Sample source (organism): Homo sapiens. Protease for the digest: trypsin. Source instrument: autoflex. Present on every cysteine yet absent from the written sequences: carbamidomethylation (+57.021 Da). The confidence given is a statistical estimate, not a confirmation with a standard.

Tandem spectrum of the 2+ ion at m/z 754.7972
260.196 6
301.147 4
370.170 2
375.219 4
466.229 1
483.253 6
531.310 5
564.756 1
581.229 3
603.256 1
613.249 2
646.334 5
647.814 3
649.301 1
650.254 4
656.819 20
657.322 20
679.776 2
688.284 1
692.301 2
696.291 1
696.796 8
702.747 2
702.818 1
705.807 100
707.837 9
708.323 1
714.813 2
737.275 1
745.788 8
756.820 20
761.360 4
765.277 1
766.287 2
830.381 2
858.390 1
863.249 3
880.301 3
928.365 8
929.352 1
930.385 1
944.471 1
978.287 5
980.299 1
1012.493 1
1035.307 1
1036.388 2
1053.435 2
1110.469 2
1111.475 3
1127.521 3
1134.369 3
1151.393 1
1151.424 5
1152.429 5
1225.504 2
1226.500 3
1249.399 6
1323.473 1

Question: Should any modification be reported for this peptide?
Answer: Yes. What should be reported: phosphorylation on S4 and phosphorylation on S6.

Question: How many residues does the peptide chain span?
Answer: Peptide length = 13 residues.

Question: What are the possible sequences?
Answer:
1. GKDS[Phospho]LS[Phospho]DDGVDLK (99%)

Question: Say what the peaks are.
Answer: 260.196 (y2); 301.147 (b3); 370.170 (b4-H3PO4); 375.219 (y3); 483.253 (b5-H3PO4); 531.310 (y5); 581.229 (b5); 613.249 (y11-H3PO4 2+); 646.334 (y6); 650.254 (b6-H3PO4); 705.807 (precursor-H3PO4 2+); 745.788 (precursor-H2O 2+); 761.360 (y7); 765.277 (b7-H3PO4); 830.381 (y8-H3PO4); 863.249 (b7); 880.301 (b8-H3PO4); 928.365 (y8); 978.287 (b8); 1035.307 (b9); 1036.388 (b10-H3PO4); 1110.469 (y10-H3PO4); 1111.475 (y10-H3PO4 iso1); 1134.369 (b10); 1151.424 (b11-H3PO4); 1152.429 (b11-H3PO4 iso1); 1225.504 (y11-H3PO4); 1249.399 (b11); 1323.473 (y11)

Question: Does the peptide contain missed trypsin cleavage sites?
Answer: Missed after K2; count 1.

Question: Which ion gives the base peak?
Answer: Peak m/z 705.807 -> precursor-H3PO4 2+: the whole peptide after loss of phosphoric acid.

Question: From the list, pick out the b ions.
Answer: b3, b5, b7, b8, b9, b10 and b11.

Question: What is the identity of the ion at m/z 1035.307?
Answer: At m/z 1035.307 the ion is b9, which denotes the first 9 residues (GKDSLSDDG), charge 1+.